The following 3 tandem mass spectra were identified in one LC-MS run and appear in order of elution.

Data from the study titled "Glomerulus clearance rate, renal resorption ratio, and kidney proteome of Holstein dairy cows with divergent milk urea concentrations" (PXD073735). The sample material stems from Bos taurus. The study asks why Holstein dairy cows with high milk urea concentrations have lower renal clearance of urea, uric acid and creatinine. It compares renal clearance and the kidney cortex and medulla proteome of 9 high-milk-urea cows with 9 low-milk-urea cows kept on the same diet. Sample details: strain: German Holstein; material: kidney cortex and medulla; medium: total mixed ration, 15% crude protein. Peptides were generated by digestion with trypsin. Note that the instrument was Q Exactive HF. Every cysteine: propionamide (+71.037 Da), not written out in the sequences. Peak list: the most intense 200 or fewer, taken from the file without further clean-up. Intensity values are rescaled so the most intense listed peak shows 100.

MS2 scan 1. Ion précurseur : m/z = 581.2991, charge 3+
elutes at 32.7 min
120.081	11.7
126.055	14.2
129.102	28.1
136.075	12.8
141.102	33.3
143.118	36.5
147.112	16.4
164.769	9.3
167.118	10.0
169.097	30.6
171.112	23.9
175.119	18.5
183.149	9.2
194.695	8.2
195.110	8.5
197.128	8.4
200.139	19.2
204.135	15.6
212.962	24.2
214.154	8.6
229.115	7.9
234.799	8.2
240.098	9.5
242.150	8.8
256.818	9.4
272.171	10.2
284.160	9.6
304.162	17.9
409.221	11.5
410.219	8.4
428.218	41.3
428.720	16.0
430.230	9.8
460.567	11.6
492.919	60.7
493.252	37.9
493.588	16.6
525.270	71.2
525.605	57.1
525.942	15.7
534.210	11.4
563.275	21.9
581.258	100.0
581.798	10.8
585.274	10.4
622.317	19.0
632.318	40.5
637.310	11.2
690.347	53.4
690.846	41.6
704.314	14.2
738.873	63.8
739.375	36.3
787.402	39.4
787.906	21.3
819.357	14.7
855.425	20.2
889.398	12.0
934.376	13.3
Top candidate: PAPPPLAAGDGPDRPEGK, probability 90%
Matched intensity: 55%; Protein match: Uridine-cytidine kinase (UCKL1, A0AAA9RXF8)
Peak labels: 129.102 -> y1-H2O, 141.102 -> a2, 147.112 -> y1, 169.097 -> b2, 204.135 -> y2, 428.218 -> y8^2, 428.720 -> y8^2 13C, 430.230 -> y4, 492.919 -> y15^3, 493.252 -> y15^3 13C, 493.588 -> y15^3 13C2, 525.270 -> y16^3, 525.605 -> y16^3 13C, 525.942 -> y16^3 13C2, 585.274 -> y12^2, 690.347 -> y14^2, 690.846 -> y14^2 13C, 738.873 -> y15^2, 739.375 -> y15^2 13C, 787.402 -> y16^2, 787.906 -> y16^2 13C, 855.425 -> y8

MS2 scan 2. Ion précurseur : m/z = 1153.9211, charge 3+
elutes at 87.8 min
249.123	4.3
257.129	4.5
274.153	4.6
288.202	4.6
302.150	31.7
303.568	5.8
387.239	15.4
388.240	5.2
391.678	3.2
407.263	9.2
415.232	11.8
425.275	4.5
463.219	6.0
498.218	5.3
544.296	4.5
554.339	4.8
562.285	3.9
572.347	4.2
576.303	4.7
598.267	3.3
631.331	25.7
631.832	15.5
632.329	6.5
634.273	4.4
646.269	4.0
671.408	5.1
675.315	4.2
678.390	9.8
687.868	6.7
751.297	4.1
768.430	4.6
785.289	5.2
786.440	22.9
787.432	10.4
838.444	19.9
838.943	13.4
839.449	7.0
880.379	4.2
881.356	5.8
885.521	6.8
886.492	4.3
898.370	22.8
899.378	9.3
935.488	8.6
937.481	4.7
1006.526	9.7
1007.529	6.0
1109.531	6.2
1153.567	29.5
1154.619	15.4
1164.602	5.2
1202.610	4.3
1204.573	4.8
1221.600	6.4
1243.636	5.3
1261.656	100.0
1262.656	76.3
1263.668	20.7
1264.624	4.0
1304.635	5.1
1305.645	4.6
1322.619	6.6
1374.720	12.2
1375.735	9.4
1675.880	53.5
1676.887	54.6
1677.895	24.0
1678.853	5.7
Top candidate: FCDSFNIPLITFVDVPGFLPGTAQEYGGIIR via the M+2 peak, probability 90%
Matched intensity: 75%; Protein match: Propionyl-CoA carboxylase beta chain, mitochondrial (PCCB, Q2TBR0)
Peak labels: 249.123 -> int TF, 288.202 -> y2, 302.150 -> int PGF, 415.232 -> int PGFL, 425.275 -> int PLIT, 463.219 -> int TFVD, 631.331 -> y12^2, 631.832 -> y12^2 13C, 632.329 -> y12^2 13C2, 671.408 -> int PLITFV, 678.390 -> y6, 687.868 -> y13^2, 785.289 -> b6, 838.444 -> y16^2, 838.943 -> y16^2 13C, 839.449 -> y16^2 13C2, 880.379 -> b7-H2O, 881.356 -> b7-NH3, 898.370 -> b7, 899.378 -> b7 13C, 935.488 -> y8, 1006.526 -> y9, 1007.529 -> y9 13C, 1164.602 -> y11, 1204.573 -> b10-NH3, 1221.600 -> b10, 1243.636 -> y12-H2O, 1261.656 -> y12, 1262.656 -> y12 13C, 1263.668 -> y12 13C2, 1304.635 -> b11-H2O, 1305.645 -> b11-H2O 13C, 1322.619 -> b11, 1374.720 -> y13, 1375.735 -> y13 13C, 1675.880 -> y16, 1676.887 -> y16 13C, 1677.895 -> y16 13C2

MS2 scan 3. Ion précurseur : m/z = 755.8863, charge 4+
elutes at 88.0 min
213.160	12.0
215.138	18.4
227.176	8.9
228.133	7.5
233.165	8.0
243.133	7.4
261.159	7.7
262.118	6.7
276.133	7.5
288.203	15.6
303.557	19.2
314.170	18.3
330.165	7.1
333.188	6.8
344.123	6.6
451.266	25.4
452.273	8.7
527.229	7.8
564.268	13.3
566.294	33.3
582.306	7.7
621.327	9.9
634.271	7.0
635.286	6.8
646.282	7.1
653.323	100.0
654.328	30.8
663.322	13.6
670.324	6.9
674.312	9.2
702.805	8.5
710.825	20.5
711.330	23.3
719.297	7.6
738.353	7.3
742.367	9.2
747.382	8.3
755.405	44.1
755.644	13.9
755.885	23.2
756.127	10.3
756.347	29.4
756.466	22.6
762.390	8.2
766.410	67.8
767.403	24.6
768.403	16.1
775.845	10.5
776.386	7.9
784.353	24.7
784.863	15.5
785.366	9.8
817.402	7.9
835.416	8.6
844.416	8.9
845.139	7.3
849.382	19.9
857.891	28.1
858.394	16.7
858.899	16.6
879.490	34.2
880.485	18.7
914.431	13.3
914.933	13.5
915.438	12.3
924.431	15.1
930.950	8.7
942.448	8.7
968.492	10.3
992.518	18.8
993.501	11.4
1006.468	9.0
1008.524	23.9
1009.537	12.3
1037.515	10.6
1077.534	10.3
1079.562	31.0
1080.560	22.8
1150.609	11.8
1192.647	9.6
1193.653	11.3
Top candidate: IEQLHQEQANNDFFLLAELLSDYIR via the M+1 peak, probability 99%
Matched intensity: 56%; Protein match: Sorting nexin-1 (SNX1, Q05B62)
Peak labels: 215.138 -> a2, 227.176 -> int LL, 233.165 -> int FL-CO, 243.133 -> b2, 261.159 -> int FL, 288.203 -> y2, 314.170 -> int LAE, 451.266 -> y3, 452.273 -> y3 13C, 566.294 -> y4, 621.327 -> b5, 653.323 -> y5, 654.328 -> y5 13C, 710.825 -> b12^2, 711.330 -> b12^2 13C, 766.410 -> y6, 775.845 -> b13-NH3^2, 784.353 -> b13^2, 849.382 -> b14-NH3^2, 857.891 -> b14^2, 858.394 -> b14^2 13C, 858.899 -> b14^2 13C2, 879.490 -> y7, 880.485 -> y7 13C, 914.431 -> b15^2, 914.933 -> b15^2 13C, 915.438 -> b15^2 13C2, 1008.524 -> y8, 1077.534 -> b9, 1079.562 -> y9, 1080.560 -> y9 13C, 1192.647 -> y10, 1193.653 -> y10 13C